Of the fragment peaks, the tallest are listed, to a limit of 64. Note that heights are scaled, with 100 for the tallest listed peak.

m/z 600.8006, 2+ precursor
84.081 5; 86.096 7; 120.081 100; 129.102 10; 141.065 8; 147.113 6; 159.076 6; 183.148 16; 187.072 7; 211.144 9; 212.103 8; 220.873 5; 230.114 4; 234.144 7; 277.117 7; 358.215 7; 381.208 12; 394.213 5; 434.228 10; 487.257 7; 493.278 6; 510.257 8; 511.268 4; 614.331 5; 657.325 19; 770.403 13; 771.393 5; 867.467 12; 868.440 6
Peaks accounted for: 84.081 Imm-K-NH3, 86.096 Imm-L/I, 120.081 Imm-F, 129.102 y1-H2O, 147.113 y1, 159.076 a2, 183.148 int(PL-CO), 187.072 b2, 211.144 int(PL), 234.144 y2, 277.117 int(FE), 358.215 int(FPL), 381.208 y3, 434.228 y7^2, 487.257 int(PLFE), 510.257 y4, 657.325 y5, 770.403 y6, 867.467 y7
Match: ADFPLFEFSK - 99%
Organism: Streptococcus pneumoniae
Precursor neutral mass: 1199.587 Da
Order taken from the database: A1-D2

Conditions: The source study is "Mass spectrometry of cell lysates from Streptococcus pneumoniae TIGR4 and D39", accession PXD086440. The study covers Streptococcus pneumoniae TIGR4 and Streptococcus pneumoniae D39. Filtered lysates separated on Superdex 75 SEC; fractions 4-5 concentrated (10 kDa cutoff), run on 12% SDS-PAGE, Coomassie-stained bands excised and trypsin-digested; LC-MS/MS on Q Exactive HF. Experimental condition: strain: D39; genotype: wild type; material: cell lysate; extract: size-exclusion fractions 4-5, >10 kDa, SDS-PAGE band. The peptides result from digestion with trypsin. Fragment spectra were generated by HCD and measured on Q Exactive HF.